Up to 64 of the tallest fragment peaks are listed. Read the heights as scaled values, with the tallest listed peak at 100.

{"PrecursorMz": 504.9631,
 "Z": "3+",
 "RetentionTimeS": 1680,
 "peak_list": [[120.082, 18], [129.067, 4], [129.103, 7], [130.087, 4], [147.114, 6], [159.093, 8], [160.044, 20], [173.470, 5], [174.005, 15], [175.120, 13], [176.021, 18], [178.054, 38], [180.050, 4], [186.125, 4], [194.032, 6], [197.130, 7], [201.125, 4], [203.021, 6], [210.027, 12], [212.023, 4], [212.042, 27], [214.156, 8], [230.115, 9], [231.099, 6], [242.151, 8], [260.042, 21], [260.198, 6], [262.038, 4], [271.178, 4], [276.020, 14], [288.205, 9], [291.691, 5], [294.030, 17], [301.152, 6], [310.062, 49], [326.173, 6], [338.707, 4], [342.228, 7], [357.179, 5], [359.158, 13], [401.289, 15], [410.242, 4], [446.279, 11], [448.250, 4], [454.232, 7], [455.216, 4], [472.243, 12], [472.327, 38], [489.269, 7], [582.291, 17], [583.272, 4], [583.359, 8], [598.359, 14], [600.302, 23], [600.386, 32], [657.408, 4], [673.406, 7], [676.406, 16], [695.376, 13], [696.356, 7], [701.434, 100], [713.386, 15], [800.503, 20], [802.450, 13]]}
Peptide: QITEQLVTQAILR
ID confidence: 99%
Close rivals: none in contention
Mods: none | Chemical formula: C66H117N19O21 | Calculated monoisotopic mass: 1511.8671 Da | Error: +0.2 ppm | Explained intensity: 49% | Bond coverage: 10 of 12 | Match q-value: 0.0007 | Observed mass: 1511.867 Da
Peak annotations: y1 175.120, internal VT 201.125, a2 214.156, internal TQ 230.115, internal TE 231.099, b2 242.151, y2-NH3 271.178, y2 288.205, internal TQA 301.152, b3-NH3 326.173, internal TEQ 359.158, y3 401.289, b4-H2O 454.232, b4-NH3 455.216, b4 472.243, y4 472.327, b5-H2O 582.291, b5-NH3 583.272, y5-NH3 583.359, b5 600.302, y5 600.386, b6-H2O 695.376, b6-NH3 696.356, y6 701.434, b6 713.386, y7 800.503

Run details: organism=Candidatus Kuenenia stuttgartensis. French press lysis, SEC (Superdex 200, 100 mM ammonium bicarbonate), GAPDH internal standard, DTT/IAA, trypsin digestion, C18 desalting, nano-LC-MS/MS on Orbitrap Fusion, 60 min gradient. Conditions of this sample: run type: fraction series; strain: CSTR1; material: cell extract; extract: size exclusion fraction F18 (0.5 mL); fraction: F18. Protease used: trypsin. The instrument in this experiment was Orbitrap Fusion; ions were fragmented by HCD.